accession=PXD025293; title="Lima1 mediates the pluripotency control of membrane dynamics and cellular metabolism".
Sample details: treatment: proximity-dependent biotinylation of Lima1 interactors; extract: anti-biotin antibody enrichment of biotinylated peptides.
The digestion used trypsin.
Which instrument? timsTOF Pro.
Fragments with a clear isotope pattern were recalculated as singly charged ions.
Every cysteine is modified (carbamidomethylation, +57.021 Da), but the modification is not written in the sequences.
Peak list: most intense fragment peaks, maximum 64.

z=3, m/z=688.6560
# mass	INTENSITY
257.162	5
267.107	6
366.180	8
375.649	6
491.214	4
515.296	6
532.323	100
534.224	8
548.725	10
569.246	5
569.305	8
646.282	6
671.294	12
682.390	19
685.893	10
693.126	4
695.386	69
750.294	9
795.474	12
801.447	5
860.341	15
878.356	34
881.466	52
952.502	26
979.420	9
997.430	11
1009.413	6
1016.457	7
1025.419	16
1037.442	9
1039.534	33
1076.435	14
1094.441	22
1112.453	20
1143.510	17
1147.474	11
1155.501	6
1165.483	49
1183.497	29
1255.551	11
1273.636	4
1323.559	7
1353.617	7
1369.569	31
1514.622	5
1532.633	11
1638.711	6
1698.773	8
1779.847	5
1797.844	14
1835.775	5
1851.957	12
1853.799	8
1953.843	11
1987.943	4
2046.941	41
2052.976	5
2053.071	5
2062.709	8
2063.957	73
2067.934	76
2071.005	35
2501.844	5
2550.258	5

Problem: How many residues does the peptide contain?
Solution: Peptide length = 16 residues.

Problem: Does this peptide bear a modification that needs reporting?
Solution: No reportable modification.

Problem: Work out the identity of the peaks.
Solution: b2 at 267.107, b3 at 366.180, b6++ at 375.649, y4-NH3 at 515.296, y4 at 532.323, y5 at 695.386, b6 at 750.294, b7-H2O at 860.341, b7 at 878.356, y6 at 881.466, y7 at 952.502, a8 at 997.430, b8 at 1025.419, y8 at 1039.534, b9-H2O at 1094.441, b9 at 1112.453, a10 at 1155.501, b10-H2O at 1165.483, b10 at 1183.497, b11 at 1369.569, b12-H2O at 1514.622, b12 at 1532.633, y13 at 1698.773, y14-H2O at 1779.847, y14 at 1797.844, prec at 2063.957

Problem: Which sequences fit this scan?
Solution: EHVSHCQFSAWYPLFR 99%

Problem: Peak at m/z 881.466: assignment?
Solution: It is y6 at m/z 881.466: the last 6 residues (WYPLFR), charge 1+.

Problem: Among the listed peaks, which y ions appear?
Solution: y4, y5, y6, y7, y8, y13 and y14.